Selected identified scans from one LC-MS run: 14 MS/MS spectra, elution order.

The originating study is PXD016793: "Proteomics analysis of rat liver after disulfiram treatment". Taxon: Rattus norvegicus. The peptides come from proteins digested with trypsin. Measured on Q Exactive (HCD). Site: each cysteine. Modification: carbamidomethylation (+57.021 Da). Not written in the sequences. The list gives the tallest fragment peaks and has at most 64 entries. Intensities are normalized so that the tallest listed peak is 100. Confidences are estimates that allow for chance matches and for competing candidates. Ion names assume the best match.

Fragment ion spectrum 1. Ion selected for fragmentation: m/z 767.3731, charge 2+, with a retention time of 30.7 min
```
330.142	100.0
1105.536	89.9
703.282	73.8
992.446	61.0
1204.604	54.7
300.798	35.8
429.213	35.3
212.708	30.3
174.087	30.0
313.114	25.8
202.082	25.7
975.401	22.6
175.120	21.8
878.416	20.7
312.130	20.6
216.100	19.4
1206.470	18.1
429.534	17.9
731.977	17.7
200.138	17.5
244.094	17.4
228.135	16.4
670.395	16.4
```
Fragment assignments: 878.42 -> y7, 992.45 -> y8, 1105.54 -> y9, 1204.60 -> y10, 202.08 -> b2, 330.14 -> b3, 429.21 -> b4, 312.13 -> b3-H2O, 313.11 -> b3-NH3, 174.09 -> a2, 200.14 -> QV-CO internal, 228.14 -> QV internal
Match: NSQVLNDEETEKK (very likely, 90%)
Source protein: Transmembrane protein 176B (Tmem176b, Q925D4)
Measured neutral mass: 1532.732 Da
Order taken from the database: N1-S2, D7-K13

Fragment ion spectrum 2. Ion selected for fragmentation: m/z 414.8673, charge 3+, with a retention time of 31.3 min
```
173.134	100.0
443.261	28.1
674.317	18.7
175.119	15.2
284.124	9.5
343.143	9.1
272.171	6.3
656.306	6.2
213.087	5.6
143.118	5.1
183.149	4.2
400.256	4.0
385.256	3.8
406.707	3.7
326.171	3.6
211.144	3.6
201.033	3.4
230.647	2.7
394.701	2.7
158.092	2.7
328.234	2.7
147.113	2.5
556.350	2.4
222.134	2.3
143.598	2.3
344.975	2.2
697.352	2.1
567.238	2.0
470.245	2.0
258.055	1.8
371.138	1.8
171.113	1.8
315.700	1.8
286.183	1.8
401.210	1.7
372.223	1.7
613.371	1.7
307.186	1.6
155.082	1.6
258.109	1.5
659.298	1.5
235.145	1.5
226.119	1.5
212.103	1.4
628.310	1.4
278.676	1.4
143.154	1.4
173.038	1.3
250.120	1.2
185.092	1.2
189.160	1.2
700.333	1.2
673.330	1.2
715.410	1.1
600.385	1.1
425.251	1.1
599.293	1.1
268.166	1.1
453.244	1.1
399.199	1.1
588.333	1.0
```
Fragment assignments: 175.12 -> y1, 470.25 -> y4, 599.29 -> y5, 700.33 -> y6, 399.20 -> y7(2+), 158.09 -> y1-NH3
Match: APNYPTEGTHR (very likely, 90%)
Source protein: NIF3-like protein 1 (Nif3l1, Q4V7D6)
Measured neutral mass: 1241.580 Da
Order taken from the database: A1-Y4, G8-H10

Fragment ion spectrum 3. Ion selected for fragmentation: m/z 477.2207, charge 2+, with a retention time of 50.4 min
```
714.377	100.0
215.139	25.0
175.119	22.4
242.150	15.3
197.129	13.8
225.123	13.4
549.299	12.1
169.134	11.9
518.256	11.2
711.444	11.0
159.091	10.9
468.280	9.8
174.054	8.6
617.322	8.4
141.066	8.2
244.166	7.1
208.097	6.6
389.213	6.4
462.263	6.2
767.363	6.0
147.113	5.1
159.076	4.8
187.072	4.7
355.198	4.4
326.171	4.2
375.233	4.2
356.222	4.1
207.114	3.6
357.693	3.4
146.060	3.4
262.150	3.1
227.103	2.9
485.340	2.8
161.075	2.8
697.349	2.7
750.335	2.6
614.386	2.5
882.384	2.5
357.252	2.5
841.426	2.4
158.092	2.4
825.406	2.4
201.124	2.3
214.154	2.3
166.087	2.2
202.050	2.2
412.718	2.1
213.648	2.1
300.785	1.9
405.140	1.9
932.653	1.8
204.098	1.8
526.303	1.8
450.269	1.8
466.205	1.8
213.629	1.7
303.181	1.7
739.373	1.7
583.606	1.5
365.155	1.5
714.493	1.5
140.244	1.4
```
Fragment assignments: 175.12 -> y1, 262.15 -> y2, 549.30 -> y5, 159.08 -> b2, 405.14 -> b4, 158.09 -> y1-NH3, 141.07 -> b2-H2O
Match: ASDMVSTSR (very likely, 90%)
Measured neutral mass: 952.427 Da
Order taken from the database: A1-S2, D3-M4, V5-T7

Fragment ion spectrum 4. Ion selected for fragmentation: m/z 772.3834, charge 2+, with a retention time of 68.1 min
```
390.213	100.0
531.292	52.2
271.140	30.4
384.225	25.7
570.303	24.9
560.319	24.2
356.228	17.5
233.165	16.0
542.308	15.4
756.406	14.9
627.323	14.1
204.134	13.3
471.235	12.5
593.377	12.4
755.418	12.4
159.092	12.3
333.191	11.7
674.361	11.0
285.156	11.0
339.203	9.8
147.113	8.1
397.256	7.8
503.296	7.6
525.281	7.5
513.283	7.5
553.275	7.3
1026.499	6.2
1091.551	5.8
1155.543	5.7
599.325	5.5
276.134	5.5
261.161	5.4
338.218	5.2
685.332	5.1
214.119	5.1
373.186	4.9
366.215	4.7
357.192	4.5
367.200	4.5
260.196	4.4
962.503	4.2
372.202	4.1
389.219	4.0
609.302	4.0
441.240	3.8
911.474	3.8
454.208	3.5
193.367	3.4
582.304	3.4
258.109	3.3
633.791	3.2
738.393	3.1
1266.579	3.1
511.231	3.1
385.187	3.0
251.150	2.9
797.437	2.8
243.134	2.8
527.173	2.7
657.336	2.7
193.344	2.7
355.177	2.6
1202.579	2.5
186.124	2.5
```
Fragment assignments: 147.11 -> y1, 260.20 -> y2, 397.26 -> y3, 593.38 -> y5, 797.44 -> y7, 911.47 -> y8, 1026.50 -> y9, 1155.54 -> y10, 261.16 -> b2, 389.22 -> b3, 962.50 -> y9-CH4SO, 1091.55 -> y10-CH4SO, 633.79 -> b11-H2O(2+), 233.17 -> a2
Match: LFQEDNGM[Oxidation]PVHLK (very likely, 90%)
Measured neutral mass: 1542.752 Da
Order taken from the database: L1-F2, G7-M8, P9-V10

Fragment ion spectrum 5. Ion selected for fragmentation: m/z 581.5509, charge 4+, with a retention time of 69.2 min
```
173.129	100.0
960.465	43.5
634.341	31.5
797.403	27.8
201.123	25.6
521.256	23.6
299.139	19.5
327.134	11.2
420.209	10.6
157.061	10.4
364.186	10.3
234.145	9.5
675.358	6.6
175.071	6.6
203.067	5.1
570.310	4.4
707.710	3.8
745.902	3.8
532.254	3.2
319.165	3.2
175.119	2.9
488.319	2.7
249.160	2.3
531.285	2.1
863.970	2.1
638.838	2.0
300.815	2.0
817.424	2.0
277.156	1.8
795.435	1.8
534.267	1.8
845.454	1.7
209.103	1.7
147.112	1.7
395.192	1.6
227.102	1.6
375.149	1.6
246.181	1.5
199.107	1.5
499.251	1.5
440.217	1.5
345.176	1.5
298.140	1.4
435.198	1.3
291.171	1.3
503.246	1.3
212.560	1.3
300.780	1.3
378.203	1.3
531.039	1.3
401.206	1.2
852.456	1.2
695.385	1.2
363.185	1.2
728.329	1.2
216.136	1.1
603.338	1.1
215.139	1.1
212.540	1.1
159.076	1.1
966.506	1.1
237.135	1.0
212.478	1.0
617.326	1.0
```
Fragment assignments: 175.12 -> y1, 488.32 -> y4, 603.34 -> y5, 570.31 -> y10(2+), 638.84 -> y11(2+), 695.39 -> y12(2+), 745.90 -> y13(2+), 795.44 -> y14(2+), 863.97 -> y15(2+), 675.36 -> y18(3+), 707.71 -> y19(3+), 203.07 -> b2, 175.07 -> a2
Match: SDPPEAHVTLHPRPEGDVTLR (very likely, 90%)
Measured neutral mass: 2322.174 Da
Order taken from the database: S1-D2, P4-A6, P12-G16, V18-L20
Likely also present: SIYYITGESK [z=2] - 147.11 -> y1, 201.12 -> b2, 234.15 -> y2, 363.19 -> y3, 364.19 -> b3, 420.21 -> y4, 521.26 -> y5, 634.34 -> y6, 797.40 -> y7, 960.47 -> y8

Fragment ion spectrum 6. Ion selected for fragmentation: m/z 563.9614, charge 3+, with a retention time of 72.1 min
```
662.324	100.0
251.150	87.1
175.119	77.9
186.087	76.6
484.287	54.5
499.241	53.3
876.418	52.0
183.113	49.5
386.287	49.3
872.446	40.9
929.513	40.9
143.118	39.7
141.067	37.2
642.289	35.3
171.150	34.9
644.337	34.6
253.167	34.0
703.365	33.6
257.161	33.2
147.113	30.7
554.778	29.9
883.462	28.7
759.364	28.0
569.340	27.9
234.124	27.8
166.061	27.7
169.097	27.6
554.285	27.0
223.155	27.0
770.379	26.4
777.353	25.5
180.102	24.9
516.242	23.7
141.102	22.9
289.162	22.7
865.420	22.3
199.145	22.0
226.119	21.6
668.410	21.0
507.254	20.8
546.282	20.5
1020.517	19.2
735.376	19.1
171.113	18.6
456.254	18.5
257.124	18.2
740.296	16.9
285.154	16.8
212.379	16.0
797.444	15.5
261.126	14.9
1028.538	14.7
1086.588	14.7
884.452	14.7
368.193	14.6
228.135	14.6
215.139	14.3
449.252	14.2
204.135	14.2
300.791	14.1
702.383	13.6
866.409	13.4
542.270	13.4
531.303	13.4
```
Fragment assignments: 147.11 -> y1, 204.14 -> y2, 542.27 -> y5, 770.38 -> y7, 883.46 -> y8, 1020.52 -> y9, 546.28 -> y10(2+), 703.37 -> y14(2+), 186.09 -> b3, 285.15 -> b4, 257.16 -> a4
Match: GGAVAGSVAHILDSNHGK (very likely, 90%)
Source protein: SKI3 subunit of superkiller complex (Skic3, D3ZL50)
Measured neutral mass: 1688.862 Da
Order taken from the database: G1-A3, A5-V8, L12-D13, S14-H16

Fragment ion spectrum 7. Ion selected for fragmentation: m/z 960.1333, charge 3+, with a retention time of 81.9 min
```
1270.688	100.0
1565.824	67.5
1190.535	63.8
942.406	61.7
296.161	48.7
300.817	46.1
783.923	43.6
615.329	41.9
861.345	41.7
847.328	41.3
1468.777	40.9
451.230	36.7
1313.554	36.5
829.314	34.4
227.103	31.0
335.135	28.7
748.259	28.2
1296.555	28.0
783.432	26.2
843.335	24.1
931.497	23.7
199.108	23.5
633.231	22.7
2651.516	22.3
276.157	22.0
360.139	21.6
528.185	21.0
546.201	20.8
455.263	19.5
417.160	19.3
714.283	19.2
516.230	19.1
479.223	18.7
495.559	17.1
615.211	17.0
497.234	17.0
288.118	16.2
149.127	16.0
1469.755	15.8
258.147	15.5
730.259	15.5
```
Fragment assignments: 276.16 -> y2, 615.33 -> y5, 931.50 -> y8, 1270.69 -> y11, 1468.78 -> y13, 1565.82 -> y14, 783.43 -> y14(2+), 497.23 -> b5, 1313.55 -> b12, 258.15 -> y2-H2O, 479.22 -> b5-H2O, 1296.56 -> b12-NH3, 296.16 -> PPT internal
Match: ENGPVESQQSQEPPTPELSTKPLEEK (very likely, 90%)
Measured neutral mass: 2877.378 Da
Order taken from the database: E1-V5, E6-E12, P14-T15, P16-L18, S19-K21, P22-E24, E25-K26

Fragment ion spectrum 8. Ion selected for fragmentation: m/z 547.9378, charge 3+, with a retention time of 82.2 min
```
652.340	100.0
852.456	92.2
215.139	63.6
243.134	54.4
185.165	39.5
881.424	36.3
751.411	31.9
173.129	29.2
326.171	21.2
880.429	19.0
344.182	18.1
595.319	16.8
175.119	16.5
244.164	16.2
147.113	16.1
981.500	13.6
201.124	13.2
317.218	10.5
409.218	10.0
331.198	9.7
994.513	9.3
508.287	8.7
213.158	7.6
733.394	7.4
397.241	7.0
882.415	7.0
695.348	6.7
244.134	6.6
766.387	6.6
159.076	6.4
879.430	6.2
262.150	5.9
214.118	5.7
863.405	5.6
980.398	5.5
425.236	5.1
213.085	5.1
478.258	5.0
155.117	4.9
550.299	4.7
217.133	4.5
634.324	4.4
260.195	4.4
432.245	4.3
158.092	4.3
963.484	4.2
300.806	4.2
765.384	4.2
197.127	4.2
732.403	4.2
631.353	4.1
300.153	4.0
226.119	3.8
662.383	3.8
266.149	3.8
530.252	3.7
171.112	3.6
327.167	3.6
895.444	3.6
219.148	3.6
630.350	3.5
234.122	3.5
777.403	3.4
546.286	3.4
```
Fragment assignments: 147.11 -> y1, 244.16 -> y2, 331.20 -> y3, 478.26 -> y4, 662.38 -> y6, 777.40 -> y7, 980.40 -> b8, 266.15 -> y5-H2O(2+)
Match: MKNFETNDLAFSPK (very likely, 90%)
Source protein: 2-Hydroxyacid oxidase 1 (Hao1, B0BNF9)
Measured neutral mass: 1640.792 Da
Order taken from the database: M1-N7, L9-A10
Likely also present: LETVGSVFSR [z=2] - 175.12 -> y1, 243.13 -> b2, 262.15 -> y2, 344.18 -> b3, 409.22 -> y3, 508.29 -> y4, 595.32 -> y5, 652.34 -> y6, 852.46 -> y8

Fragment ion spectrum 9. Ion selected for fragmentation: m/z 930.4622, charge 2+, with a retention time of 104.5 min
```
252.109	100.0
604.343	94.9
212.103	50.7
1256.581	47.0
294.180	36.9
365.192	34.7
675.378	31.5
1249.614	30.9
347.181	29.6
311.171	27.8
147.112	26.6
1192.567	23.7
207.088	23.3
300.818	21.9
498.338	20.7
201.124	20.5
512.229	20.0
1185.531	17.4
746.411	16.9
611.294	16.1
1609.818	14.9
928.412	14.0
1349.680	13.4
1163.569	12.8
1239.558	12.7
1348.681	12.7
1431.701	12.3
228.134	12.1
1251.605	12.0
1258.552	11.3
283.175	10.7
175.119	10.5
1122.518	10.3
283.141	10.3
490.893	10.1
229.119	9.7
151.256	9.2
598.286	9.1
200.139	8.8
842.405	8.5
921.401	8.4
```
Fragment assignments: 147.11 -> y1, 294.18 -> y2, 604.34 -> y5, 675.38 -> y6, 746.41 -> y7, 1249.61 -> y11, 1348.68 -> y12, 252.11 -> b2, 365.19 -> b3, 512.23 -> b4, 611.29 -> b5, 928.41 -> b8, 1185.53 -> b10, 1256.58 -> b11, 347.18 -> b3-H2O, 1192.57 -> b11-CH4SO, 200.14 -> NI-CO internal, 212.10 -> PN internal, 228.13 -> NI internal, 283.14 -> APN internal, 311.17 -> PNV internal, 1349.68 -> y12+i
Match: HNIM[Oxidation]VSTEWAAPNVFK (near certain, 99%)
Source protein: Methanethiol oxidase (Selenbp1, Q8VIF7)
Measured neutral mass: 1858.910 Da
Order taken from the database: H1-N2, S6-E8, P12-V14

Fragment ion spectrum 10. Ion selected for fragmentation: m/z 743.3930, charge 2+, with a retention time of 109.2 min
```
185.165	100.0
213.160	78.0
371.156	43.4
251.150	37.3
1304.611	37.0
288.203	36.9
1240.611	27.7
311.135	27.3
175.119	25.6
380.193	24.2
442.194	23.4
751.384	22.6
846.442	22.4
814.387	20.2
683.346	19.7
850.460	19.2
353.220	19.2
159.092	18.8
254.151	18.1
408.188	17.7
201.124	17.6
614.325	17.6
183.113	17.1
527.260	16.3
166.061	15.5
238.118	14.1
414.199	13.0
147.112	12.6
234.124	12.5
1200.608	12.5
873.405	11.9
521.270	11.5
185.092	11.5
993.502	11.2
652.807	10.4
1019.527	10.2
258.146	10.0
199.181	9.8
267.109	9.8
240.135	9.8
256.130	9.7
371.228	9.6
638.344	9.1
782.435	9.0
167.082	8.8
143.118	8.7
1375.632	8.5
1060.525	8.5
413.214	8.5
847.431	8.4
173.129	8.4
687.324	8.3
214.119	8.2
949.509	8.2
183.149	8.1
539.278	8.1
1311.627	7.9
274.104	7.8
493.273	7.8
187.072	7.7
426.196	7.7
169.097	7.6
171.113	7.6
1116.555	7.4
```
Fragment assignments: 147.11 -> y1, 846.44 -> y7, 993.50 -> y8, 251.15 -> b2, 380.19 -> b3, 493.27 -> b4, 782.44 -> y7-CH4SO
Match: IHELFPLLNM[Oxidation]DK (very likely, 90%)
Source protein: Dimethylglycine dehydrogenase, mitochondrial (Dmgdh, Q63342)
Measured neutral mass: 1484.771 Da
Order taken from the database: I1-H2, P6-D11

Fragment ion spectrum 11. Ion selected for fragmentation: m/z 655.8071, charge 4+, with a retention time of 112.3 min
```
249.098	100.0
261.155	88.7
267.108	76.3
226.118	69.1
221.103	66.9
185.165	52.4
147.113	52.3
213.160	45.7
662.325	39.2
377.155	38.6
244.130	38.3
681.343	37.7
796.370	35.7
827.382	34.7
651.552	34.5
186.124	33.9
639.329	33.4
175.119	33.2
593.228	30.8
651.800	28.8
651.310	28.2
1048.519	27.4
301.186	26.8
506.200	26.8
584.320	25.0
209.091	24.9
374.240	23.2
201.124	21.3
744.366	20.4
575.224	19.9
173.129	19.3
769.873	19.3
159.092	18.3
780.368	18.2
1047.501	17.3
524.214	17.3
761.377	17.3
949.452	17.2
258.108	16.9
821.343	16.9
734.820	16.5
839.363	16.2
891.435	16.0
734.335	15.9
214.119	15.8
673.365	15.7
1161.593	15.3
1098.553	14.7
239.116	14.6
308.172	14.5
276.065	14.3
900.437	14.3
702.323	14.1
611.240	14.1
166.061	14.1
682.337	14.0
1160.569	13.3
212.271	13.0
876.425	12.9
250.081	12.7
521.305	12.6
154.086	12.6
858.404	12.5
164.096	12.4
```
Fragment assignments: 147.11 -> y1, 261.16 -> y2, 374.24 -> y3, 521.31 -> y4, 681.34 -> y5, 796.37 -> y6, 769.87 -> y12(2+), 827.38 -> y13(2+), 891.44 -> y14(2+), 267.11 -> b2, 524.21 -> b4, 611.24 -> b5, 244.13 -> y2-NH3, 249.10 -> b2-H2O, 377.16 -> b3-H2O, 506.20 -> b4-H2O, 593.23 -> b5-H2O, 821.34 -> b7-H2O, 239.12 -> a2, 651.31 -> precursor-H2O(4+), 651.55 -> precursor-NH3(4+), 173.13 -> SL-CO internal, 201.12 -> SL internal, 258.11 -> QE internal, 276.07 -> DC internal, 744.37 -> PRDFID internal, 651.80 -> precursor-NH3(4+)+i
Match: EHQESLDKDNPRDFIDCFLNK (near certain, 99%)
Source protein: Cytochrome P450 2C11 (Cyp2c11, P08683)
Measured neutral mass: 2619.199 Da
Order taken from the database: E1-H2, Q3-E4, L6-D7, N10-I15

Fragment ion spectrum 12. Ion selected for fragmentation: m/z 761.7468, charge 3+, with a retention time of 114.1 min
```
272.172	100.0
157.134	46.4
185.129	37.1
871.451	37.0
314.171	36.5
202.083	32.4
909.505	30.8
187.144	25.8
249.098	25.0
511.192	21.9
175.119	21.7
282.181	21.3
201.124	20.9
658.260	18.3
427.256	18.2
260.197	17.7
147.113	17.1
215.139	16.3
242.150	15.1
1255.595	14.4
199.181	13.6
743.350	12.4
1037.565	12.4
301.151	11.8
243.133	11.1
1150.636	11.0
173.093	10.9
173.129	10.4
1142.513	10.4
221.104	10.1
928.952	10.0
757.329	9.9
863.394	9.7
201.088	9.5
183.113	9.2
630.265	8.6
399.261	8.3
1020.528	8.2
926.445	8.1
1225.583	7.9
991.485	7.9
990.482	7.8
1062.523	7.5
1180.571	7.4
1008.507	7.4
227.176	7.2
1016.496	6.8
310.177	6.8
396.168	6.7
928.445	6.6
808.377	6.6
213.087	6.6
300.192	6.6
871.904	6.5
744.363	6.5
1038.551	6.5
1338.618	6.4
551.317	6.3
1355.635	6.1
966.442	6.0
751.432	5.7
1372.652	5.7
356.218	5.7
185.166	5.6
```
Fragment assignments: 147.11 -> y1, 310.18 -> y2, 551.32 -> y5, 751.43 -> y7, 909.51 -> y9, 1037.57 -> y10, 1150.64 -> y11, 201.12 -> b2, 300.19 -> b3, 399.26 -> b4, 1020.53 -> y10-NH3, 183.11 -> b2-H2O, 282.18 -> b3-H2O, 1016.50 -> b10-H2O, 173.13 -> a2
Match: VTVVYAENGTVLQGTTVAAVYK (very likely, 90%)
Source protein: Serum paraoxonase/arylesterase 1 (Pon1, P55159)
Measured neutral mass: 2282.219 Da
Order taken from the database: V1-T2, Y5-V11, G14-T15, T16-V17, A18-V20
Likely also present: AIELLQEFSDQHPENAAEIK [z=3] - 185.13 -> b2, 260.20 -> y2, 314.17 -> b3, 427.26 -> b4, 871.45 -> y8, 1008.51 -> y9

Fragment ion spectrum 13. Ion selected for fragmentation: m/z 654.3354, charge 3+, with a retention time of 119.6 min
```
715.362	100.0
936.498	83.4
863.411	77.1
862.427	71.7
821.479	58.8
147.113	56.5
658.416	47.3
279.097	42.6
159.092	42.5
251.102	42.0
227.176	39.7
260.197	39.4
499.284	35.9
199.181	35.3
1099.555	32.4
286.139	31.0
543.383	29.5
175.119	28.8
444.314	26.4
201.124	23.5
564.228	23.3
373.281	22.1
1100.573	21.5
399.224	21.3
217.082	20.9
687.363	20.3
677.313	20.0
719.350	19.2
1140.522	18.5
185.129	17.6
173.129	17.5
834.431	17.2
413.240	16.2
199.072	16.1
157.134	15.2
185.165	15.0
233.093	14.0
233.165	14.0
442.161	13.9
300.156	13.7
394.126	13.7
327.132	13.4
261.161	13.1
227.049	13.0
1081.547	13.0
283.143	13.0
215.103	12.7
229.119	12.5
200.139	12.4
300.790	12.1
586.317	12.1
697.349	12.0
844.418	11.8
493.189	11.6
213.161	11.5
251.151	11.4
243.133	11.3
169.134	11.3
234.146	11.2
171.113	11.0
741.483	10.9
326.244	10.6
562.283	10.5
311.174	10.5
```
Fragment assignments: 147.11 -> y1, 260.20 -> y2, 373.28 -> y3, 444.31 -> y4, 543.38 -> y5, 658.42 -> y6, 821.48 -> y7, 936.50 -> y8, 1099.56 -> y9, 200.14 -> b2, 499.28 -> b5, 586.32 -> b6, 715.36 -> b7, 862.43 -> b8, 1140.52 -> b10, 1081.55 -> y9-H2O, 311.17 -> b3-H2O, 697.35 -> b7-H2O, 844.42 -> b8-H2O, 687.36 -> a7, 834.43 -> a8, 157.13 -> AL-CO internal, 171.11 -> GI internal, 173.13 -> IS-CO internal, 185.13 -> AL internal, 199.07 -> SE-H2O internal, 199.18 -> LI-CO internal, 201.12 -> IS internal, 215.10 -> DV internal, 217.08 -> SE internal, 227.18 -> LI internal, 251.10 -> YD-CO internal, 279.10 -> YD internal, 286.14 -> DVA internal, 300.16 -> EGI internal, 394.13 -> DYD internal, 399.22 -> DVAL internal, 442.16 -> YDY internal, 493.19 -> DYDV internal
Match: KAEGISEFYDYDVALIK (near certain, 99%)
Measured neutral mass: 1959.984 Da
Order taken from the database: K1-A2, E3-I5

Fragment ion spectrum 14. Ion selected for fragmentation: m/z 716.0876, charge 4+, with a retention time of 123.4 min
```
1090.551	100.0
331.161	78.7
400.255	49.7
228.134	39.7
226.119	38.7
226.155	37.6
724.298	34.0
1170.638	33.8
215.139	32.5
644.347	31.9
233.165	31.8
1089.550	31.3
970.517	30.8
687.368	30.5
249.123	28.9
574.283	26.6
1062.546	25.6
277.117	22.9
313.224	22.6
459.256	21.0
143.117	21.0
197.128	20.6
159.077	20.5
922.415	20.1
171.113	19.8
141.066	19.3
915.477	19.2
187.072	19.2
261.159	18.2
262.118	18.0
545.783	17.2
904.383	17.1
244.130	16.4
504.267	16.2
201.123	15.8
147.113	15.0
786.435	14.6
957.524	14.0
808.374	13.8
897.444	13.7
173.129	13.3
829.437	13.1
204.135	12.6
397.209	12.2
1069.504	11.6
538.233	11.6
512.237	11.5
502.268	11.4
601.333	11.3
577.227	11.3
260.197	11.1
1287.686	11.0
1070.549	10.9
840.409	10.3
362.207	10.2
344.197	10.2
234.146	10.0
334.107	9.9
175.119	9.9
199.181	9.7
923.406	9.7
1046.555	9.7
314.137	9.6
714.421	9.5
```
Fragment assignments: 331.16 -> y3, 459.26 -> y4, 574.28 -> y5, 687.37 -> y6, 786.44 -> y7, 915.48 -> y8, 1062.55 -> y9, 1287.69 -> y11, 644.35 -> y11(2+), 187.07 -> b2, 334.11 -> b3, 577.23 -> b5, 724.30 -> b6, 314.14 -> y3-NH3, 904.38 -> b8-H2O, 159.08 -> a2, 502.27 -> PKFE internal, 538.23 -> M[Oxidation]DKF internal, 601.33 -> PKFEV internal, 714.42 -> PKFEVL internal
Match: GEM[Oxidation]DKFPTFNFEDPKFEVLDKPQS (near certain, 99%)
Source protein: ATP synthase peripheral stalk subunit F6, mitochondrial (Atp5pf, P21571)
Measured neutral mass: 2860.321 Da
Order taken from the database: G1-E2, D4-K5, P7-D13, P14-K15, P22-S24